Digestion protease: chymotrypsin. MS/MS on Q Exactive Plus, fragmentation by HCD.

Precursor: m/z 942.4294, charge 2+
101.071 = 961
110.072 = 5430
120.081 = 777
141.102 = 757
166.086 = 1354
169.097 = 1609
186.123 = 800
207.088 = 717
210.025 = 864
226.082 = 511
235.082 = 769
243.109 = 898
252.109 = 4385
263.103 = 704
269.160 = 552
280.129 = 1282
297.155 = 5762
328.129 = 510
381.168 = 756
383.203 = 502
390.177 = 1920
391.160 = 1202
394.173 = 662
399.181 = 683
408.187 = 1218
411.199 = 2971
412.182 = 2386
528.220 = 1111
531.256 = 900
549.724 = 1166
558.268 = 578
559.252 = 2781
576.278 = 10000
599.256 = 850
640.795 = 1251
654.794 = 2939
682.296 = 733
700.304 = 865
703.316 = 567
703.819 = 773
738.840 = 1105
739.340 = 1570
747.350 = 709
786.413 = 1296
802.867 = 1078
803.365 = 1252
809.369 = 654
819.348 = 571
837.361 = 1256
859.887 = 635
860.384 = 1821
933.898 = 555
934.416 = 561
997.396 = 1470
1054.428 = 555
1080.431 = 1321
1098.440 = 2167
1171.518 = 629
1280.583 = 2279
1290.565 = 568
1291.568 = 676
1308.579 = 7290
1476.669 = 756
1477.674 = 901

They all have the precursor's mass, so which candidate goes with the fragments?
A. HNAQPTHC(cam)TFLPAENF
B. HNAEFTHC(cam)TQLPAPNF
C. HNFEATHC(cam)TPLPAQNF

Best fit: C
In terms of matched b and y ions, the counts are 5 for A, 12 for B and 21 for C.

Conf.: 0.99
Fragment matches:
y5	576.278
b11	1308.579
PAQ internal	297.155
imm. H	110.072
b2	252.109
PAQN internal	411.199
b11++	654.794
y5-NH3	559.252
a11	1280.583
b9	1098.440
y3-H2O	390.177
PA internal	169.097
b13++ 13C	739.340
b8	997.396
y1	166.086
b9-H2O	1080.431
y7	786.413
y2	280.129
b7	837.361
b14++ 13C	803.365
y3	408.187
y3-NH3	391.160
b9++	549.724
b4	528.220
b13++	738.840
b14++	802.867
imm. Q	101.071
b13 13C	1477.674
QN internal	243.109
b6	700.304
b5	599.256
imm. F	120.081
b12++ 13C	703.819
b2-NH3	235.082
PA-CO internal	141.102
b13	1476.669
b3-H2O	381.168
b6-H2O	682.296
y2-NH3	263.103
b3	399.181
b11-H2O 13C	1291.568
a7	809.369
b15++	859.887
b7-H2O	819.348
b11-H2O	1290.565
b12++	703.316